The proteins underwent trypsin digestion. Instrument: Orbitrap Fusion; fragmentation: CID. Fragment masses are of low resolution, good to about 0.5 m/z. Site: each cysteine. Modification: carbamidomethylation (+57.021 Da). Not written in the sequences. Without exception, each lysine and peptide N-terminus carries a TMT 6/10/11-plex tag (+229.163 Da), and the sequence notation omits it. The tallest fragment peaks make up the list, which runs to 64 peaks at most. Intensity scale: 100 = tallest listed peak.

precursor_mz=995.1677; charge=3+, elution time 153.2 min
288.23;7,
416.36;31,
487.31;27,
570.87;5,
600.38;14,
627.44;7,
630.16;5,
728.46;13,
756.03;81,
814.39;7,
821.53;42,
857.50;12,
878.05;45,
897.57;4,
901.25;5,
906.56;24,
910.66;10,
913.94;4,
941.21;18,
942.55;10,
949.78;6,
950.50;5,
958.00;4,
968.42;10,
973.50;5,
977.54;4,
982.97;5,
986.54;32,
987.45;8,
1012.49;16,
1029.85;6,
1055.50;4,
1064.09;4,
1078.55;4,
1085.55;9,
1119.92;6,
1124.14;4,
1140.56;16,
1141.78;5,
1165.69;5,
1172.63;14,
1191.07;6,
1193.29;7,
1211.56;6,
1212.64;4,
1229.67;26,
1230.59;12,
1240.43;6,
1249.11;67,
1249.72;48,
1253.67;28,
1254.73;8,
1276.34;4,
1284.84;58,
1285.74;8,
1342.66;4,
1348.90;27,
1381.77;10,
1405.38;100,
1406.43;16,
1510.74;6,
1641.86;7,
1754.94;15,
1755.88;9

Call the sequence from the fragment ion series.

Given a precursor m/z of 995.1677 and a charge of 3+, the neutral mass equals 2982.481 Da.

y series, read from the C-terminus, starting from water plus a proton (19.018):
y2 288.23: +269.21 = a gap (could be L/I + R, in either order)
y3 416.36: +128.13 = Q
y4 487.31: +70.95 = A
y5 600.38: +113.07 = L/I
y6 728.46: +128.08 = Q
y7 857.50: +129.04 = E
y8 986.54: +129.04 = E
y9 1085.55: +99.01 = V
y10 1172.63: +87.08 = S
y11 1229.67: +57.04 = G
y12 1342.66: +112.99 = L/I
MH+ - last y ion: 1640.83 = a stretch of undetermined residues

The b series is read from the N-terminus and starts from a proton (1.007):
b 1012.49: +1011.48 = a stretch of undetermined residues
b 1140.56: +128.07 = Q
b 1253.67: +113.11 = L/I
b 1381.77: +128.10 = Q
b 1510.74: +128.97 = E
b 1641.86: +131.12 = M
b 1754.94: +113.08 = L/I

What the steps support is [1011.48 Da]QLQEMLGSVEEQLAQ[269.21 Da]; they leave the rest open. Read L as L or I.

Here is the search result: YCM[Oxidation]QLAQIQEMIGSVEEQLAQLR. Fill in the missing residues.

1011.48: [TMT6plex]-YC[Carbamidomethyl]M[Oxidation]QLA, 1011.472 by calculation
269.21: LR, 269.185 by calculation
Peptide mass: 2982.482 Da (calculated).

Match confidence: very strong
Annotated peaks:
288.23	y2
416.36	y3
487.31	y4
600.38	y5
728.46	y6
756.03	b10 2+
821.53	b11 2+
857.50	y7
878.05	b12 2+
897.57	b13-H2O 2+
906.56	b13 2+
941.21	b14-H2O 2+
977.54	y17-H2O 2+
986.54	y8
987.45	y8 iso1
1012.49	b6
1064.09	b16 2+
1078.55	y19 2+
1085.55	y9
1140.56	b7
1172.63	y10
1211.56	y11-H2O
1229.67	y11
1230.59	y11 iso1
1249.11	b19 2+
1253.67	b8
1254.73	b8 iso1
1284.84	b20 2+
1342.66	y12
1348.90	b21 2+
1381.77	b9
1405.38	b22 2+
1510.74	b10
1641.86	b11
1754.94	b12
1755.88	b12 iso1